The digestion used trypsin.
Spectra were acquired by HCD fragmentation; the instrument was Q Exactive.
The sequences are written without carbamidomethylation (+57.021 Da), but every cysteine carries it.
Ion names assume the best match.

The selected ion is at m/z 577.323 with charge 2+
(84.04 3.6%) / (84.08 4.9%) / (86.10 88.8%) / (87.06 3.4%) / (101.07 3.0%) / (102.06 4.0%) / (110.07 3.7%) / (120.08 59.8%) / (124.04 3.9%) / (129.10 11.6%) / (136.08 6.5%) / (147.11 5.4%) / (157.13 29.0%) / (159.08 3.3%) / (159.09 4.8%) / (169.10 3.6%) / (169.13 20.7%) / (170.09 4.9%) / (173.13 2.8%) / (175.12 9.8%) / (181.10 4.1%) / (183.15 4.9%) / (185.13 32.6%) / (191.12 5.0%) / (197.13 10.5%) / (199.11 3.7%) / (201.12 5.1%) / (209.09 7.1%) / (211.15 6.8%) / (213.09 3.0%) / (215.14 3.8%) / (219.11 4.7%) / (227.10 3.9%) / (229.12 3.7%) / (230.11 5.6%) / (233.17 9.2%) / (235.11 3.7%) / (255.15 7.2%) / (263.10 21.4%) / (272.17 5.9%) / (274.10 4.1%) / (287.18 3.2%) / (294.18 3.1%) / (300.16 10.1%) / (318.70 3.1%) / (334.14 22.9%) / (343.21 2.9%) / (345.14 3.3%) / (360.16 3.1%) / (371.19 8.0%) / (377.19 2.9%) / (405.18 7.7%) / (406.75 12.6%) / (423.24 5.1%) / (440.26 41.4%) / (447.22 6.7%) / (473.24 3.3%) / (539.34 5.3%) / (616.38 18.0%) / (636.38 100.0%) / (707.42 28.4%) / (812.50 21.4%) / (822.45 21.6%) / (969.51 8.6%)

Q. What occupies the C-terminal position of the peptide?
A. It is arginine (R).

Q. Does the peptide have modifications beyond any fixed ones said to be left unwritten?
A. No.

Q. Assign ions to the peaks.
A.
imm L/I	86.10
imm F	120.08
a2	157.13
int(AP)	169.10
int(PV-CO)	169.13
y1	175.12
b2	185.13
int(AF-CO)	191.12
int(PV)	197.13
int(AF)	219.11
int(FD-CO)	235.11
y2-NH3	255.15
int(FD)	263.10
y2	272.17
int(PVP)	294.18
y6²⁺	318.70
int(AFD)	334.14
y3	343.21
int(AFDA)	405.18
y4-NH3	423.24
y4	440.26
b4	447.22
y5	539.34
y6	636.38
y7	707.42
y8	822.45
y9	969.51

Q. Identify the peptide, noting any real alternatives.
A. LAFDAPVPAPR, firm, 99%

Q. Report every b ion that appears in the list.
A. b2 and b4.